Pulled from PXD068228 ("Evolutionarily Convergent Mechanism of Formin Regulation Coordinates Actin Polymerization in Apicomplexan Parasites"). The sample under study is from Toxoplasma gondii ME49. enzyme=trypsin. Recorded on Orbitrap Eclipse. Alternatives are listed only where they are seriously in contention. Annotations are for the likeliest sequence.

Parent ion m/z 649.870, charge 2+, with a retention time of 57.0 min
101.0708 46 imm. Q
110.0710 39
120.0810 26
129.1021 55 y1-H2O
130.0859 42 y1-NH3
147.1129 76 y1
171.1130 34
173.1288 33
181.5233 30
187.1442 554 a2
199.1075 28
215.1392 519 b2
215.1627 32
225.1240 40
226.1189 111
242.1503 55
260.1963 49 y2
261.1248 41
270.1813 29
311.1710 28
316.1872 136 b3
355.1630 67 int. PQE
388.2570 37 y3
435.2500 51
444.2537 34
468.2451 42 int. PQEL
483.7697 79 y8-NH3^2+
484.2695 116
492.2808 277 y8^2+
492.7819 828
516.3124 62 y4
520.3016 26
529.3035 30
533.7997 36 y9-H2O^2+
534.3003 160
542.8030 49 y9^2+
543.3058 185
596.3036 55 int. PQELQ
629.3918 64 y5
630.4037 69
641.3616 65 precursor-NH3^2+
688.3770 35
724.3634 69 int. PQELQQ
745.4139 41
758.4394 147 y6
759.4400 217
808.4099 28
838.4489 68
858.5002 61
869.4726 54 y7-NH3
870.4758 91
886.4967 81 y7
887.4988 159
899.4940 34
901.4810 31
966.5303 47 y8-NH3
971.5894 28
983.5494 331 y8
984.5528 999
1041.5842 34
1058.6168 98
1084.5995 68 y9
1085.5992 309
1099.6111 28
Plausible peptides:
1. TLTPQELQQLK - 0.99
Monoisotopic mass: 1297.7242 Da
Share of listed intensity explained: 42%
Protein: Rhoptry neck protein RON8 (RON8, S8F1T4)
Residues: 1536-1546
Residues the ladder does not order: T1-L2